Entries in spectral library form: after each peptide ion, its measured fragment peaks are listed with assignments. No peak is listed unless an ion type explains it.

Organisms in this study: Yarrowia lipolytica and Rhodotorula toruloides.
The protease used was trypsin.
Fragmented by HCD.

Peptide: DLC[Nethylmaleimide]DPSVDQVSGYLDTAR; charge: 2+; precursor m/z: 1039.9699
1622.7625,13% [y15]
1507.7422,70% [y14]
1410.6832,16% [y13]
1323.6542,20% [y12]
1224.5858,100% [y11]
1207.5751,4% [y11-NH3]
1206.5767,3% [y11-H2O]
1197.5106,11% [b10]
1109.5591,37% [y10]
1098.4336,8% [b9]
1092.5325,6% [y10-NH3]
981.5007,39% [y9]
970.3869,6% [b8]
925.9199,5% [y16^2+]
882.4308,93% [y8]
855.3544,14% [b7]
837.3413,16% [b7-H2O]
811.8848,8% [y15^2+]
795.4000,28% [y7]
754.3715,74% [y14^2+]
745.8544,5% [y14-NH3^2+]
745.3636,7% [y14-H2O^2+]
738.3787,7% [y6]
669.2567,5% [b5]
575.3126,16% [y5]
572.2002,16% [b4]
527.2462,8% [internal-PSVDQ]
462.2282,17% [y4]
457.1740,7% [b3]
399.1852,16% [internal-DPSV]
347.2022,20% [y3]
344.0895,22% [internal-C[Nethylmaleimide]D]
246.1540,5% [y2]
229.1164,18% [b2]
201.1217,32% [a2]
185.0911,5% [internal-PS]
175.1168,8% [y1]
167.0801,4% [internal-PS-H2O]
Conf.: 99%